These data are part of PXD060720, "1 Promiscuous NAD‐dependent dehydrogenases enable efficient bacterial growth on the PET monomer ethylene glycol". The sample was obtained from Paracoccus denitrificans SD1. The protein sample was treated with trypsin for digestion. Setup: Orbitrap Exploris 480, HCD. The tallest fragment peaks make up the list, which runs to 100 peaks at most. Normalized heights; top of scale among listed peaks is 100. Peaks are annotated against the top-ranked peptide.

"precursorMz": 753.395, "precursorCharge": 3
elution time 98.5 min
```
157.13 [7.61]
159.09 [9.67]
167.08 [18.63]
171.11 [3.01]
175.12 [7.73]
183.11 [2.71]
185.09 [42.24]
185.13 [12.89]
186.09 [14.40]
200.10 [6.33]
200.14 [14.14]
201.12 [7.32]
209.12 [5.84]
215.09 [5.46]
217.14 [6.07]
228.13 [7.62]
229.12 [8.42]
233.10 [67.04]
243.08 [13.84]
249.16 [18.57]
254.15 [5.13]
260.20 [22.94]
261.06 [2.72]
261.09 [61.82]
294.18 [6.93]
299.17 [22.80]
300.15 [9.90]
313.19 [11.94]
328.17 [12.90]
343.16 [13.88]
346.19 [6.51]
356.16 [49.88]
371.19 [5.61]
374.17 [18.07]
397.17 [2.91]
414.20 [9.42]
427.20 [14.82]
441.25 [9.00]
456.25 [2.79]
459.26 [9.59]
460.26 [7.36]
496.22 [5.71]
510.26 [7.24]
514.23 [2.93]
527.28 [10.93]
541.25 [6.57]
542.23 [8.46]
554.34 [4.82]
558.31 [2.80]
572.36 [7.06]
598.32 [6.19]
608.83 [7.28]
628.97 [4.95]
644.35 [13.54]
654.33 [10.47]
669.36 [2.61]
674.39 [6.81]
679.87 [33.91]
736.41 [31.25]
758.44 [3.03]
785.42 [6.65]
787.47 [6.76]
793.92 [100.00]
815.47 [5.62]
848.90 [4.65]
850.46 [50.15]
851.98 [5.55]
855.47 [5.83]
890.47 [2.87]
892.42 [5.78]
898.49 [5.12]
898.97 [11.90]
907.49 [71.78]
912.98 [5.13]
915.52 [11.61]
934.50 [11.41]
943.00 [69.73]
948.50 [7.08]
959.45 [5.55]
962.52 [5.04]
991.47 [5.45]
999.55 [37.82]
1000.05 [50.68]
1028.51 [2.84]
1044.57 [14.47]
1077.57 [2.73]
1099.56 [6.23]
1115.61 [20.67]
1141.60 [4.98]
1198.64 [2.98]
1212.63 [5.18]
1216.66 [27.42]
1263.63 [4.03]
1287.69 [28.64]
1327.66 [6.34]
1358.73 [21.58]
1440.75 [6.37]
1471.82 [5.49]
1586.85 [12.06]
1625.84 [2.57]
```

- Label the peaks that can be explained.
  260.20 [y2 +LK], 674.39 [y5 +REE], 787.47 [y6 +L], 915.52 [y7 +Q], 1044.57 [y8 +E], 1115.61 [y9 +A], 558.31 [y9++], 1216.66 [y10 +T], 608.83 [y10++], 1287.69 [y11 +A], 644.35 [y11++], 1358.73 [y12 +A], 679.87 [y12++], 1471.82 [y13 +L], 736.41 [y13++], 1586.85 [y14 +D], 793.92 [y14++], 850.46 [y15++ +I], 907.49 [y16++ +N], 943.00 [y17++ +A], 999.55 [y18++ +L], 261.09 [b2 +EM], 374.17 [b3 +L], 1198.64 [y10-H2O], 898.97 [y16-NH3++], 934.50 [y17-NH3++], 243.08 [b2-H2O], 356.16 [b3-H2O], 427.20 [b4-H2O], 541.25 [b5-H2O], 654.33 [b6-H2O], 233.10 [a2], 157.13 [int LA-CO], 185.13 [int LA], 186.09 [int AN], 200.14 [int NI-CO], 201.12 [int ID-CO], 228.13 [int NI], 229.12 [int ID], 299.17 [int LAN], 343.16 [int NID], 371.19 [int EQL], 414.20 [int ANID], 456.25 [int NIDL], 1000.05 [y18++ isotope]

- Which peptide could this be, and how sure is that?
  * EMLANIDLAATAEQLREELK | very strong

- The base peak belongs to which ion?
  mz=793.92; ion=y14++; description=the last 14 residues (DLAATAEQLREELK), charge 2+

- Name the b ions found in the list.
  b2 and b3.